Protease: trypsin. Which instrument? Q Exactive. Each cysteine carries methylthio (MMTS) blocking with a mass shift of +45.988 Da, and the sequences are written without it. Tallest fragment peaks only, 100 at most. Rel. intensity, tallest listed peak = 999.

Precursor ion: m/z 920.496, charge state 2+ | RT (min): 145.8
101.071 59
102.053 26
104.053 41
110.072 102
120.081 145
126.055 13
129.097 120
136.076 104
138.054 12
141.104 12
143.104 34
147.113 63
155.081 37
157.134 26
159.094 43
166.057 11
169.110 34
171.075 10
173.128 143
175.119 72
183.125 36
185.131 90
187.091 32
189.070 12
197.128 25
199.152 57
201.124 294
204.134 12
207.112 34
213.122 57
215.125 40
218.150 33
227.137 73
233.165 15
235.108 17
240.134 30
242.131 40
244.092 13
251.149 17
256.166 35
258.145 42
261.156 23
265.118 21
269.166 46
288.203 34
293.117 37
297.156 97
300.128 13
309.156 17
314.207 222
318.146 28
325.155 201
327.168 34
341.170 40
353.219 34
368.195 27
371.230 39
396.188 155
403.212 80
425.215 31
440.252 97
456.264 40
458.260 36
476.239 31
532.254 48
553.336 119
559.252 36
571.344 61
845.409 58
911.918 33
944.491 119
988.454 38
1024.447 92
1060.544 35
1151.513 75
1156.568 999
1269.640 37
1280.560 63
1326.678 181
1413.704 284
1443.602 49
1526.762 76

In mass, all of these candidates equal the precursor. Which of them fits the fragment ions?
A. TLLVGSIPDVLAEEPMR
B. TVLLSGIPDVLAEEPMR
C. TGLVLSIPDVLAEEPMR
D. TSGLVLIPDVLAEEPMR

Choose B, TVLLSGIPDVLAEEPMR. How many b and y ions does each candidate match? 9 for A, 12 for B, 9 for C and 9 for D.

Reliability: 99%
Interpreted peaks: 104.053 = imm M, 173.128 = a2, 175.119 = y1, 201.124 = b2, 240.134 = int(LSG-H2O), 258.145 = int(LSG), 314.207 = b3, 371.230 = int(LLSG), 403.212 = y3, 532.254 = y4, 553.336 = b6-H2O, 571.344 = b6, 845.409 = y7, 944.491 = y8, 1156.568 = y10, 1269.640 = y11, 1326.678 = y12, 1413.704 = y13